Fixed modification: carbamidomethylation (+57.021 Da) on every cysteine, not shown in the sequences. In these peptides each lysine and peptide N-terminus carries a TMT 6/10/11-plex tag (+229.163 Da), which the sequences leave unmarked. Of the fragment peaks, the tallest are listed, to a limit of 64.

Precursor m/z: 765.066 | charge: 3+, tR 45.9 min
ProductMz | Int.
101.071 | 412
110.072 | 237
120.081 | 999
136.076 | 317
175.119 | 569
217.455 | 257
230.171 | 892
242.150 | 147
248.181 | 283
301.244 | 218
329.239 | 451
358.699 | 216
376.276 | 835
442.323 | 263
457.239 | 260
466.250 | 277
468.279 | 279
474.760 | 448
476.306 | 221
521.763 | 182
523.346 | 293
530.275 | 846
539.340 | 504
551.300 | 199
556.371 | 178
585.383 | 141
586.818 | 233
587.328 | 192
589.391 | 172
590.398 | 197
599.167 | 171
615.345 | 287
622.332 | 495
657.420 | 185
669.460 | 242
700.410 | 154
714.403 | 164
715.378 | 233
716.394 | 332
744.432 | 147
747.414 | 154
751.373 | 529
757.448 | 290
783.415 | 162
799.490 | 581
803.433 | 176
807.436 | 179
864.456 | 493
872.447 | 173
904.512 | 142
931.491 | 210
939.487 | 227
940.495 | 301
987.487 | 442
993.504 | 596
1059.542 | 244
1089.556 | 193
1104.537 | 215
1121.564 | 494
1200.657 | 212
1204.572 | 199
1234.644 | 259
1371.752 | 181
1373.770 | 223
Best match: THFTSQQLQELEATFQR
Assignment confidence: high, 99%
PTMs: only the fixed ones
Chemical formula: C98[13C]4H158N27[15N]O32
Calculated monoisotopic mass: 2292.1701 Da
Share of listed intensity explained: 54%
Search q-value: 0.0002
Order not shown by the fragments: T1-H2, T14-Q16
Peak identities:
- 101.07: immonium Q
- 110.07: immonium H
- 120.08: immonium F
- 175.12: y1
- 230.17: cleaved tag
- 242.15: QL internal
- 358.70: b4(2+)
- 457.24: b6-H2O(2+)
- 466.25: b6(2+)
- 468.28: b2
- 521.76: b7-NH3(2+)
- 530.28: b7(2+)
- 551.30: y4
- 586.82: b8(2+)
- 615.35: b3
- 622.33: y5
- 715.38: b10(2+)
- 716.39: b4
- 751.37: y6
- 803.43: b5
- 864.46: y7
- 931.49: b6
- 987.49: b15-NH3(2+)
- 993.50: y8
- 1059.54: b7
- 1104.54: y9-NH3
- 1121.56: y9
- 1234.64: y10

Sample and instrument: The origin of the sample is Rattus norvegicus. Sample conditions: material: adenohypophysis; multiplexed conditions: negative control and GnRH (gonadorelin) treated. Protein digestion was performed with trypsin. Peptides were fragmented with HCD and the spectra were recorded on Q Exactive HF.